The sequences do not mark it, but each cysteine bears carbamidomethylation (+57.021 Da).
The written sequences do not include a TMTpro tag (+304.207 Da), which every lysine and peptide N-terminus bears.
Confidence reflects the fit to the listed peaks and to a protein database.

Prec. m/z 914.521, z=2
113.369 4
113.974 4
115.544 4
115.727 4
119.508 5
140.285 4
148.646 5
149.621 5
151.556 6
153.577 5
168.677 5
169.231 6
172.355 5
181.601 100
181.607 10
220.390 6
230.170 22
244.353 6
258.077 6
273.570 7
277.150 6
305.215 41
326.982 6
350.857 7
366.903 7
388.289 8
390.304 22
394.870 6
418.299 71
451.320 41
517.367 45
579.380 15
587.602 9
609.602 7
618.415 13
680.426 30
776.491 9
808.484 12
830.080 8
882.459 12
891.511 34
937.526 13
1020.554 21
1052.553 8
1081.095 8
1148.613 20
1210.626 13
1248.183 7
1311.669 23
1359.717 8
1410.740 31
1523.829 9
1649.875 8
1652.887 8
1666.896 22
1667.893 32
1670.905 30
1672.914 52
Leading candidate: IVTGTDEQTQK - very high
Chemical formula: C66[13C]14H136N16[15N]4O27; Theoretical neutral mass: 1827.0235 Da; Intensity explained: 50%; Protein match: Importin subunit alpha-1 (Kpna2, P52293); Species: Mus musculus; Measured neutral mass: 1827.027 Da; Peptide ends: one end was not made by the enzyme; Order not fixed by the main ion series: G4-T5
Fragment ions:
  305.215 intact tag
  390.304 a1
  418.299 b1
  451.320 y1
  517.367 b2
  579.380 y2
  618.415 b3
  680.426 y3
  776.491 b5
  808.484 y4
  891.511 b6
  937.526 y5
  1020.554 b7
  1052.553 y6
  1148.613 b8
  1210.626 y8
  1311.669 y9
  1359.717 b10-H2O
  1410.740 y10

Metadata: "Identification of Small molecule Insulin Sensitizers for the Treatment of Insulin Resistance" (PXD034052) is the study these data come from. Source organism: Mus musculus. Proteolysis was carried out with trypsin. MS2 spectra: HCD, acquired on Orbitrap Eclipse.